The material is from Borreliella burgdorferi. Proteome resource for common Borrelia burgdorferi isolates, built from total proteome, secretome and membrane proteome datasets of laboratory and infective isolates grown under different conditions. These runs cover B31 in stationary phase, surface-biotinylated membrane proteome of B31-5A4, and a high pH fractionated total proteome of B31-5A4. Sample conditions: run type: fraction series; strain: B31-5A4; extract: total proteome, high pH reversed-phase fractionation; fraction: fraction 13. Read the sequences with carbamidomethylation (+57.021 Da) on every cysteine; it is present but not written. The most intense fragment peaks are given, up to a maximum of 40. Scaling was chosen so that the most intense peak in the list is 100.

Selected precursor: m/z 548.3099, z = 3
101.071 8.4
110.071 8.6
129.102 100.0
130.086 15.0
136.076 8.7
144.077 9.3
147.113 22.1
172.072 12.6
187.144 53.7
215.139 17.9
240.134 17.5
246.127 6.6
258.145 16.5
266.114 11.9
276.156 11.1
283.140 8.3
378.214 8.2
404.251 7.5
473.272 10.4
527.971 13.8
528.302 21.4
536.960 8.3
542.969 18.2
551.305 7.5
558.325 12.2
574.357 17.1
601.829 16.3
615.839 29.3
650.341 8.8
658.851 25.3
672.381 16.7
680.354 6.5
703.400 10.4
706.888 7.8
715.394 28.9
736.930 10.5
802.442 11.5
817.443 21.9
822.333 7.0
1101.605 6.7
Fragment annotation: 147.113 is y1; 276.156 is y2; 703.400 is y5; 1101.605 is y9; 551.305 is y9^2; 615.839 is y10^2; 680.354 is y11^2; 129.102 is y1-H2O; 130.086 is y1-NH3; 258.145 is y2-H2O
Leading candidate: [+42.0106]-IKEEGIIN[+0.9840]KWIEK - 80%; [+42.0106]-IKEEGIINKWIEK selected as M+1 - 5%
The 1 Da shift has two readings: isotope or deamidation.
Observed mass: 1641.908 Da